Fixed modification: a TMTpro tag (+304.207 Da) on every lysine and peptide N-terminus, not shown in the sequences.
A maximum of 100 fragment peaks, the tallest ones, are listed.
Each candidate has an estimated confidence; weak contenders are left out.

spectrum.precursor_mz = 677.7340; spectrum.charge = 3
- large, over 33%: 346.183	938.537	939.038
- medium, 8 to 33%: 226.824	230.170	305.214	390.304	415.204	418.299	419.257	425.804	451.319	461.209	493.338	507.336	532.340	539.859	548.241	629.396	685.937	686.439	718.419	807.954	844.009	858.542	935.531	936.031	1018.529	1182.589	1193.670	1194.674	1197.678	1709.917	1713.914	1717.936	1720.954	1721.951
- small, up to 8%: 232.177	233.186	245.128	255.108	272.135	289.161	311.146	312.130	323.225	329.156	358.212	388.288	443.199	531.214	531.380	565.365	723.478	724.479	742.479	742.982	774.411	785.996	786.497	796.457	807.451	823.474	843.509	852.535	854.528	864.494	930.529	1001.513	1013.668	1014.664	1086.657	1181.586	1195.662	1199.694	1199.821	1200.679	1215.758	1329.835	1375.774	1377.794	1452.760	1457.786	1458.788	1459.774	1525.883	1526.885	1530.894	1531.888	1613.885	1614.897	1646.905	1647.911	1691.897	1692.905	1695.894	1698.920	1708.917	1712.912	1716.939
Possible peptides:
- IKYPFLLSN(+0.98)GNR (99%)
Modifications: deamidation on N9; Monoisotopic mass: 2030.1810 Da; Mass error: -0.4 ppm; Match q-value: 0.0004; Residues whose order the peaks leave open: P4-F5, N11-R12
Matched peaks: 272.135 = y2-NH3; 289.161 = y2; 305.214 = cleaved tag; 329.156 = y3-NH3; 346.183 = y3; 358.212 = internal PFL; 390.304 = a1; 418.299 = b1; 425.804 = b2++; 443.199 = y4-H2O; 461.209 = y4; 507.336 = b3++; 531.214 = y5-NH3; 548.241 = y5; 629.396 = b5++; 685.937 = b6++; 686.439 = b6++ iso1; 742.479 = b7++; 742.982 = b7++ iso1; 774.411 = y7; 785.996 = b8++; 786.497 = b8++ iso1; 807.451 = y11++; 807.954 = y11++ iso1; 843.509 = b9++; 844.009 = b9++ iso1; 1013.668 = b3; 1014.664 = b3 iso1; 1018.529 = y9; 1181.586 = y10; 1182.589 = y10 iso1; 1613.885 = y11; 1614.897 = y11 iso1

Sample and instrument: Digestion of the proteins employed trypsin. Instrument used: Orbitrap Fusion Lumos.